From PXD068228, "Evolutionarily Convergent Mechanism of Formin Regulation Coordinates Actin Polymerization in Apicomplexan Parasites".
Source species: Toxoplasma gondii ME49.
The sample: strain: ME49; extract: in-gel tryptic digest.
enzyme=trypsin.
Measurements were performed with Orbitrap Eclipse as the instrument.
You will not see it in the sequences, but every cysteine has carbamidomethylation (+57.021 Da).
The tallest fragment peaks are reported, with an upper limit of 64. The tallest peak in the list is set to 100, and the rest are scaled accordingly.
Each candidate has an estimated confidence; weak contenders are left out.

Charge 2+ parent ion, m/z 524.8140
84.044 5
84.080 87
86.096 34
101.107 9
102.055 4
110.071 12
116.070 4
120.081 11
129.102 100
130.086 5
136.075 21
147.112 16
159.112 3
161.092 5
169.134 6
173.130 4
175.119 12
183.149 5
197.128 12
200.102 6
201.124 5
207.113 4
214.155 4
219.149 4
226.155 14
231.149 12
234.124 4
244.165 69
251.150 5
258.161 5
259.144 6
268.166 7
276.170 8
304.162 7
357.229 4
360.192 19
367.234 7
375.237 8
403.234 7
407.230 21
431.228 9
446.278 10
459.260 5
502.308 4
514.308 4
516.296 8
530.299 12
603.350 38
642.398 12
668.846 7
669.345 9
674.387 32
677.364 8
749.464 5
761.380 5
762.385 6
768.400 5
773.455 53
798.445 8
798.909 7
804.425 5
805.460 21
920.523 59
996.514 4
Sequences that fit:
1. KFVAPVYPK (0.99)
Chemical formula: C53H81N11O11
Error: +1.7 ppm
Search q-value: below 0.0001
From protein: cAMP-dependent protein kinase regulatory subunit (TGME49_242070, A0A125YLM6)
Location: 108-116
Protein's organism: Toxoplasma gondii
Precursor neutral mass: 1047.613 Da
Residues whose order the peaks leave open: P5-V6
What each peak is:
  84.08 immonium K-NH3
  101.11 a1
  120.08 immonium F
  129.10 y1-H2O
  130.09 y1-NH3
  136.08 immonium Y
  147.11 y1
  169.13 PV-CO internal
  197.13 PV internal
  226.16 y2-H2O
  244.17 y2
  258.16 b2-H2O
  259.14 b2-NH3
  268.17 VAP internal
  276.17 b2
  357.23 b3-H2O
  360.19 PVY internal
  367.23 VAPV internal
  375.24 b3
  403.23 b7^2
  407.23 y3
  431.23 APVY internal
  446.28 b4
  516.30 p-NH3^2
  603.35 y5
  642.40 b6
  674.39 y6
  773.46 y7
  805.46 b7
  920.52 y8